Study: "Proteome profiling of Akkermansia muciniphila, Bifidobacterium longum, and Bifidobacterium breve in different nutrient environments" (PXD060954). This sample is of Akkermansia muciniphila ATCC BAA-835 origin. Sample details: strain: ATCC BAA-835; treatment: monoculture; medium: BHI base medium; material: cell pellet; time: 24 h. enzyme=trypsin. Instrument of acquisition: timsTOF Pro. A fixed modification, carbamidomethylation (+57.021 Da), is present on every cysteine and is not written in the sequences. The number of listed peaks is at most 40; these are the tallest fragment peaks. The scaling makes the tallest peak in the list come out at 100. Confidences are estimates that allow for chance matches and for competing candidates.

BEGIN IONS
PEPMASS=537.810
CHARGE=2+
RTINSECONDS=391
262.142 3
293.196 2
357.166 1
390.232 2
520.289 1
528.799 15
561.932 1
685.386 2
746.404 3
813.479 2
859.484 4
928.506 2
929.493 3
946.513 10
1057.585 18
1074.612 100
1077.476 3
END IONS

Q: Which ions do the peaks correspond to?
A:
- 262.14: y2
- 390.23: y3
- 528.80: precursor-H2O^2
- 685.39: b6
- 746.40: y6
- 813.48: b7
- 859.48: y7
- 928.51: b8
- 929.49: y8-NH3
- 946.51: y8
- 1074.61: precursor

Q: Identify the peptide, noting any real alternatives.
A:
1. KSLNEIKDK - 0.99

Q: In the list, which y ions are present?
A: y2, y3, y6, y7 and y8.

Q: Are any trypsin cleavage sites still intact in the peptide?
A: 2 missed, following K1 and K7.

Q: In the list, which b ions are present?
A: b6, b7 and b8.